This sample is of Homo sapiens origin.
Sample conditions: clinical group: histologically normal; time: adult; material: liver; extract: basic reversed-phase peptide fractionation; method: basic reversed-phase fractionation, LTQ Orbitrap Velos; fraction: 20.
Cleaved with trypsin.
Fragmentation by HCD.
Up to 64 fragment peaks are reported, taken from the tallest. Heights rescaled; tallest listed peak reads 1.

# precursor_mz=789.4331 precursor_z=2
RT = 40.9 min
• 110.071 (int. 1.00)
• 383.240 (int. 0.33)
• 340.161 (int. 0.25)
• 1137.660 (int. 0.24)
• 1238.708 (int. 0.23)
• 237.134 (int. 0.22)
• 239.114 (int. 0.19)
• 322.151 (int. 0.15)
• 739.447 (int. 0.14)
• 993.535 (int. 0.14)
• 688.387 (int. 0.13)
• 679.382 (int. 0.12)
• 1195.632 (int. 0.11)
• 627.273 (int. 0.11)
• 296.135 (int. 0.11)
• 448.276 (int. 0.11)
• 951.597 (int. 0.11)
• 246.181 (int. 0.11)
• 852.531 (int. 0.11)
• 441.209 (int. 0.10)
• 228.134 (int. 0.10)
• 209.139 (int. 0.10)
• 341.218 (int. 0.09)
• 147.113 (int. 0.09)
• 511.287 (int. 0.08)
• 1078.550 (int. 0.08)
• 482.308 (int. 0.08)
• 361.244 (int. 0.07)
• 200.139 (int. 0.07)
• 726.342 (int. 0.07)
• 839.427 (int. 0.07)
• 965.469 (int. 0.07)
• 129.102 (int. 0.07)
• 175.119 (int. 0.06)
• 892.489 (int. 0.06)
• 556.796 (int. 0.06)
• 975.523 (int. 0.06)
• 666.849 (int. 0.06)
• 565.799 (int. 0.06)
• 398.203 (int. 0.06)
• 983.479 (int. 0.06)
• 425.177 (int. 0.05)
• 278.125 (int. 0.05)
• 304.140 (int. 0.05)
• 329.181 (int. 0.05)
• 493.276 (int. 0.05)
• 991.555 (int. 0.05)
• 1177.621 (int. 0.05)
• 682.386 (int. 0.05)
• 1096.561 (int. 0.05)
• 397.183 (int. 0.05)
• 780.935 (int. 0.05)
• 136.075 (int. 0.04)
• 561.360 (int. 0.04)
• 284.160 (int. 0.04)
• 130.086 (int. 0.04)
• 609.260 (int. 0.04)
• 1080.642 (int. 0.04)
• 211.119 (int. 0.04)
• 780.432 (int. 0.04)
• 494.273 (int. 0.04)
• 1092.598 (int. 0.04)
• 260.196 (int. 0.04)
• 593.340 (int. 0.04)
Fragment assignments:
147.113 y1
246.181 y2
383.240 y3
482.308 y4
739.447 y7
852.531 y8
951.597 y9
1080.642 y10
1137.660 y11
1238.708 y12
688.387 y13^2
340.161 b3
441.209 b4
627.273 b6
726.342 b7
839.427 b8
983.479 b10
1096.561 b11
1195.632 b12
666.849 b13^2
129.102 y1-H2O
130.086 y1-NH3
679.382 y13-H2O^2
322.151 b3-H2O
609.260 b6-H2O
965.469 b10-H2O
1078.550 b11-H2O
1177.621 b12-H2O
780.432 precursor-H2O^2
209.139 int. VH-CO
211.119 int. TH-CO
237.134 int. VH
239.114 int. TH
278.125 int. HTG-H2O
296.135 int. HTG
397.183 int. THTG
425.177 int. HTGQ[+0.9840]
110.071 immonium H
780.935 precursor-H2O^2+i
Likeliest peptide: TTHTGQ[+0.9840]VLGSLVHVK
Assignment confidence: 0.99
Formula: C69H116N20O22
Calculated mass: 1576.8573 Da
Precursor mass error: -3.6 ppm
Matched intensity: 76%
From protein: Cocaine esterase (CES2, O00748)
Location: 35-49
Species: Homo sapiens
Observed mass: 1576.852 Da
Order taken from the database: G9-S10